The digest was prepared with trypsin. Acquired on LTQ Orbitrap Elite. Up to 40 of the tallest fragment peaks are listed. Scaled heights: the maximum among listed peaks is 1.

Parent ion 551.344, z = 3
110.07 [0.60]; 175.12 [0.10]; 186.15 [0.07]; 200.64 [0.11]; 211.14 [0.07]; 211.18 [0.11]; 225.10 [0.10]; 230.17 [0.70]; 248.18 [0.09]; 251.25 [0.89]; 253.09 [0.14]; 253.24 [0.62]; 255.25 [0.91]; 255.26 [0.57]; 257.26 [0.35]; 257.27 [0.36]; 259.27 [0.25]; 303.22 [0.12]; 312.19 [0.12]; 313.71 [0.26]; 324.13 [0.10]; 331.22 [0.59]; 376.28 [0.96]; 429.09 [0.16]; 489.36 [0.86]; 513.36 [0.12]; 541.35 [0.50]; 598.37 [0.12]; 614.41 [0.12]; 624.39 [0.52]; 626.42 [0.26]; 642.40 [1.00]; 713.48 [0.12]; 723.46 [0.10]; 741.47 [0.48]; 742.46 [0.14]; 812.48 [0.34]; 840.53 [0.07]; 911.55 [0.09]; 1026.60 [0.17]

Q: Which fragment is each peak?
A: 110.07 [immonium H], 211.14 [internal PL], 225.10 [internal DH-CO], 230.17 [whole tag], 253.09 [internal DH], 303.22 [a1], 312.19 [internal PLT], 313.71 [y3++], 324.13 [internal ADH], 331.22 [b1], 376.28 [y1], 489.36 [y2], 513.36 [a3], 541.35 [b3], 614.41 [a4], 624.39 [b4-H2O], 626.42 [y3], 642.40 [b4], 713.48 [a5], 723.46 [b5-H2O], 741.47 [b5], 812.48 [y5], 840.53 [b6], 911.55 [y6], 1026.60 [b8]

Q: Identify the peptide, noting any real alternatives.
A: [TMT6plex]-TPLTVVADHLK[TMT6plex] - very strong

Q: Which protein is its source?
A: Glyoxalase domain-containing protein 5 (A0A3Q2DBG2), residues 113 to 123.

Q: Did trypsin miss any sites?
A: The peptide contains none.